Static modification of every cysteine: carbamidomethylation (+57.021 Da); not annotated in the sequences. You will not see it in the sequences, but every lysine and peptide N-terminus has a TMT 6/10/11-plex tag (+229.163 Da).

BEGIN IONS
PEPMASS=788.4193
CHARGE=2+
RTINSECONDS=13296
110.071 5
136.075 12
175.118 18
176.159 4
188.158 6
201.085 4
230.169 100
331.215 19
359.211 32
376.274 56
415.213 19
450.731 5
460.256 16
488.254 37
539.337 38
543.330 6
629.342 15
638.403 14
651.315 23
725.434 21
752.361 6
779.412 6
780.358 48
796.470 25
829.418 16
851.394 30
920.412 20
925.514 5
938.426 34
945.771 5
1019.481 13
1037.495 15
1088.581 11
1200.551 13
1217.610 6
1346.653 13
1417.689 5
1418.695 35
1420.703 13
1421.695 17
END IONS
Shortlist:
1. EEYEASVYK - firm, 99%
Chemical formula: C66[13C]8H112N12[15N]2O23 | Mass error: +0.4 ppm | Cleavages seen: 8 of 8 | Protein: Calcium-transporting ATPase (CHLRE_12g505350v5, A0A2K3D2Z5) | Species: Chlamydomonas reinhardtii
Interpreted peaks:
230.169	intact tag
376.274	y1
780.358	b4
539.337	y2
488.254	b2
938.426	b6
359.211	b1
851.394	b5
796.470	y5
651.315	b3
725.434	y4
920.412	b6-H2O
331.215	a1
460.256	a2
1037.495	b7
638.403	y3
1019.481	b7-H2O
1200.551	b8
136.075	immonium Y
1088.581	y7
779.412	precursor-H2O^2
752.361	a4
1217.610	y8
925.514	y6
201.085	internal-EA

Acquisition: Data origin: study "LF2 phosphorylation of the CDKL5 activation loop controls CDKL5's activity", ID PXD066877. The sample analysed here came from Chlamydomonas reinhardtii. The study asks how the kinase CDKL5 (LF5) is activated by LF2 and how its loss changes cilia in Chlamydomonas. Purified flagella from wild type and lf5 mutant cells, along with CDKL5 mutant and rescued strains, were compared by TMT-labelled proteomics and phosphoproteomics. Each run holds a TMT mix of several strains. The sample: method: TMT 6-plex, Q Exactive Plus. The sample was digested using trypsin. Precursor fragmentation: HCD.